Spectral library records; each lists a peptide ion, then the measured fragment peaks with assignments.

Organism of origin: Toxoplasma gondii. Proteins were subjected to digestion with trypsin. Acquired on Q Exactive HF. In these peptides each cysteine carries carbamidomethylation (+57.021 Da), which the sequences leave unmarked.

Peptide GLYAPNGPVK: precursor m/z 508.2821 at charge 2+
72.081 11 imm. V
75.494 2
78.996 2
84.045 2
84.081 2 imm. K-NH3
86.097 26 imm. L/I
89.071 3
91.054 3
117.103 3
120.081 2
129.102 2 y1-H2O
130.086 2 y1-NH3
136.065 2
136.076 100 imm. Y
143.118 60 a2
147.113 5 y1
155.082 2 internal GP
171.112 12 b2
183.077 2
197.129 2 internal PV
200.103 2
207.113 23 internal YA-CO
210.634 10
210.660 7
211.108 2
228.136 4
235.108 10 internal YA
269.128 2
272.598 2
274.189 2
289.155 8
304.029 4
304.063 2
306.179 15 y6^2
334.175 21 b3
343.233 6 y3
400.254 14 y4
448.218 3
465.247 3 internal PNGPV
466.439 2
483.256 2
497.270 3 y5-NH3
499.271 2 precursor-H2O^2
514.297 7 y5
536.284 2
538.307 2
541.089 2
593.339 4
594.328 8 y6-NH3
602.328 2
611.350 96 y6
664.385 3
682.388 36 y7
716.413 2
786.457 4
787.458 9
845.451 24 y8
Estimated probability: 0.99

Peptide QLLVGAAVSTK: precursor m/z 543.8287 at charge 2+
84.045 10 imm. Q-NH3
86.097 79 imm. L/I
97.961 7
101.071 15 a1
110.071 8
126.205 8
127.474 8
129.066 8
130.066 11
143.011 8
147.113 8 y1
157.134 9
159.092 8
160.133 34
171.114 8
175.118 9
184.169 8
185.165 43
197.127 15
197.548 8
201.125 16
209.304 100
209.328 14
213.033 15
213.160 15
214.156 29 a2
224.139 12 b2-H2O
242.150 12 b2
242.213 24
258.110 11
299.173 11 internal VGAA
302.196 19
304.064 20
325.480 8
335.192 18 y3
338.204 13 b3-NH3
348.367 8
355.237 8 b3
532.285 16
534.824 28 precursor-H2O^2
633.358 60 y7
686.379 18
687.382 28
732.421 24 y8
845.508 28 y9
Estimated probability: 0.99

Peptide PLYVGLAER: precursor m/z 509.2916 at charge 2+
72.082 12 imm. V
86.097 42 imm. L/I
101.072 7
110.072 4
117.583 3
120.081 4
129.103 4
136.077 18 imm. Y
147.113 5
173.130 3
175.120 16 y1
183.150 92 a2
200.141 3
209.641 6
209.665 33
211.145 59 b2
228.137 6
235.146 7
242.151 4 internal GLA
249.161 9
251.150 3
304.052 12
320.117 3
374.208 21 b3
375.205 8
405.251 4
488.282 5 y4
498.281 7
545.306 56 y5
629.319 6
644.374 45 y6
662.130 3
742.388 5
778.449 7
785.412 5
807.439 100 y7
920.528 26 y8
Estimated probability: 0.99

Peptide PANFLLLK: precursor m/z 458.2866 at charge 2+
70.066 100 imm. P
72.081 3
77.630 2
81.199 2
83.111 3
84.081 11 imm. K-NH3
84.334 2
86.097 71 imm. L/I
86.103 3
87.684 2
89.060 5
97.065 2
109.064 3
112.113 2
118.086 3
119.085 3
123.117 6
129.102 15 y1-H2O
130.086 15 y1-NH3
133.086 4
137.061 3
141.102 36 a2
147.113 26 y1
169.097 18 b2
179.122 5
227.174 3 internal LL
242.183 3
244.213 9
260.197 14 y2
262.118 4 internal NF
283.140 13 b3
286.200 6
304.017 5
304.059 9
333.153 8 internal ANF
373.278 8 y3
375.201 18 internal NFL
412.268 9
413.112 8
429.210 3
430.206 11 b4
446.237 5 internal ANFL
471.259 2
486.365 5 y4
488.287 6 internal NFLL
498.274 4
510.601 2
514.298 4
515.298 5 a5
526.266 7 b5-NH3
543.291 10 b5
559.323 3
628.375 4
633.429 5 y5
639.351 5 b6-NH3
656.380 5 b6
721.843 3
747.473 13 y6
818.515 17 y7
Estimated probability: 0.99